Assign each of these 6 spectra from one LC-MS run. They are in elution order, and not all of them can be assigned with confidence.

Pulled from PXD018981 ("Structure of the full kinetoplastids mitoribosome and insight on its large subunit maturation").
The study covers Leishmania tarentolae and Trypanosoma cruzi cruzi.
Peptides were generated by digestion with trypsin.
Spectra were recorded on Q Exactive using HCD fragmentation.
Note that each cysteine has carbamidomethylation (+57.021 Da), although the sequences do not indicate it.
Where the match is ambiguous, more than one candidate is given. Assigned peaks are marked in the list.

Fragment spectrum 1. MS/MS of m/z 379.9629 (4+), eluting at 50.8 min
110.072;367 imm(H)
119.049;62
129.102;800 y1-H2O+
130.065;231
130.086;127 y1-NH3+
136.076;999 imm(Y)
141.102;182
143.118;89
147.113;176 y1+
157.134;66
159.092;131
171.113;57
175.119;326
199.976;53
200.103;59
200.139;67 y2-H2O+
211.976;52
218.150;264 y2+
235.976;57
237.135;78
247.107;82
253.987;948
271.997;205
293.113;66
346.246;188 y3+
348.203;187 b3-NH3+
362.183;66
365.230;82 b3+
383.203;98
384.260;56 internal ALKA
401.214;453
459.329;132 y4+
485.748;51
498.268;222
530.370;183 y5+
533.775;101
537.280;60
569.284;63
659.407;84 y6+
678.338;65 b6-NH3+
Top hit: KVHMAQYEALKAK
Confidence: 99%
Also possible: nothing close
Precursor mass error: -0.4 ppm
Share of listed intensity explained: 49%
Protein: Ribosomal protein L11, putative (LtaPh_2722900, A0A640KJI4)
Protein positions: 219-231
Stretches of unproven order: K1-H3, M4-Y7

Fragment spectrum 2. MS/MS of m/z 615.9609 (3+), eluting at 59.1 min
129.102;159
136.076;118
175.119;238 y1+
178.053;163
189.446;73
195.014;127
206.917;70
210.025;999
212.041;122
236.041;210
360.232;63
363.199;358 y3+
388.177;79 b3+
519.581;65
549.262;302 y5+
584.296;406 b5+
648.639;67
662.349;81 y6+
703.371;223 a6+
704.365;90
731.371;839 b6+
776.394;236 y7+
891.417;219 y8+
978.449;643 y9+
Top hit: CRAPVFHSDNLADTSR
Confidence: 99%
Also possible: nothing close
Precursor mass error: +1.1 ppm
Share of listed intensity explained: 61%
Protein: Uncharacterized protein (LtaPh_0200500, A0A640K7N5)
Protein positions: 233-248
Stretches of unproven order: C1-A3, P4-V5, A12-D13, T14-S15

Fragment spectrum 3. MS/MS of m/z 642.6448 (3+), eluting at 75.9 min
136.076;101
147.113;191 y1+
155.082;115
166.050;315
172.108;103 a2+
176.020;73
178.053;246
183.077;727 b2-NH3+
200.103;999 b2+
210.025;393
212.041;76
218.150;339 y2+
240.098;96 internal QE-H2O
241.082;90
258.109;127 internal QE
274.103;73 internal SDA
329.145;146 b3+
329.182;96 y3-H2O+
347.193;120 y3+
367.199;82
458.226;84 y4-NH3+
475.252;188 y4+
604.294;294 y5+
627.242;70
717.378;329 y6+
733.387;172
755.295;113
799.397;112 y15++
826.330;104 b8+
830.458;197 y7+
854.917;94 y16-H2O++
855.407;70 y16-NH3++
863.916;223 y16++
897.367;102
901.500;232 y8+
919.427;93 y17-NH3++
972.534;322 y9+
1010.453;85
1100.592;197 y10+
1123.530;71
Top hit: AQESDASHQAALLEQEAK
Confidence: 99%
Also possible: nothing close
Precursor mass error: -0.0 ppm
Share of listed intensity explained: 73%
Protein: Major vault protein-like protein (LtaPh_2102200, A0A640KGN1)
Protein positions: 758-775
Stretches of unproven order: A1-Q2, S4-H8

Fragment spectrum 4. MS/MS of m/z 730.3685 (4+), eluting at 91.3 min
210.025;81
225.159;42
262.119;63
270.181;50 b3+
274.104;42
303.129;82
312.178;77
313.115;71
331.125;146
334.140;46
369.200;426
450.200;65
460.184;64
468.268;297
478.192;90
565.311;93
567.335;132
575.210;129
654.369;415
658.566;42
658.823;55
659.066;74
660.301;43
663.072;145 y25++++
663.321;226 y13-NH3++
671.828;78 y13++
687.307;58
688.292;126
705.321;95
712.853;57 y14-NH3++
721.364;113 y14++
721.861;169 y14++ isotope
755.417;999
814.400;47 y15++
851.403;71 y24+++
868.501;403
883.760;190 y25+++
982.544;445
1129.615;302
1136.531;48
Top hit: VAVPPALGCSTHTWVNQEAGTPGGARER
Confidence: 60%
Also possible: nothing close
Looks chimeric with: GSGEFNLTSVVGHR/2 at m/z 730.37, with 312.178 = y2+, 331.125 = b4+, 369.200 = y3+, 468.268 = y4+, 478.192 = b5+, 567.335 = y5+, 654.369 = y6+, 705.321 = b7+, 755.417 = y7+, 868.501 = y8+, 982.544 = y9+, 1129.615 = y10+

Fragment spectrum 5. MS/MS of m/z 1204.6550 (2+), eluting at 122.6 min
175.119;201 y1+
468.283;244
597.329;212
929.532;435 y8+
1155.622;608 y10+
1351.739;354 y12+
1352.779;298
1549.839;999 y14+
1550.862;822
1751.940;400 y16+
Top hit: LEVAMLTTPTPVPEPPNPHLVR
Confidence: 90%
Also possible: nothing close
Precursor mass error: +0.9 ppm
Share of listed intensity explained: 66%
Protein: Uncharacterized protein (LtaPh_2409100, A0A640KI98)
Protein positions: 318-339
Stretches of unproven order: L1-L6, P9-T10, P11-V12, P13-E14, P15-V21

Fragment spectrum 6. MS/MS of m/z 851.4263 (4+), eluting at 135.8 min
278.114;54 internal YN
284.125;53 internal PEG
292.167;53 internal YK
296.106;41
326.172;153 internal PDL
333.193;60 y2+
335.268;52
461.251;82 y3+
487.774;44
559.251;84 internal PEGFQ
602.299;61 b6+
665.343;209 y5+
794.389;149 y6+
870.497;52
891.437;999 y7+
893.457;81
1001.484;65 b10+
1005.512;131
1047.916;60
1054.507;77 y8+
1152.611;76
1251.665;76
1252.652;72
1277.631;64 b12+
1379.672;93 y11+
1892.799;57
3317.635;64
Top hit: GLKGMDNGIDLYNEYKIVPDLYPEGFQWK
Confidence: 90%
Also possible: nothing close
Precursor mass error: +3.5 ppm
Share of listed intensity explained: 74%
Protein: Uncharacterized protein (LtaPh_3618400, A0A640KW77)
Protein positions: 79-107
Stretches of unproven order: G1-D6, N7-D10, L11-Y12, N13-V18, P19-L21, G25-F26, W28-K29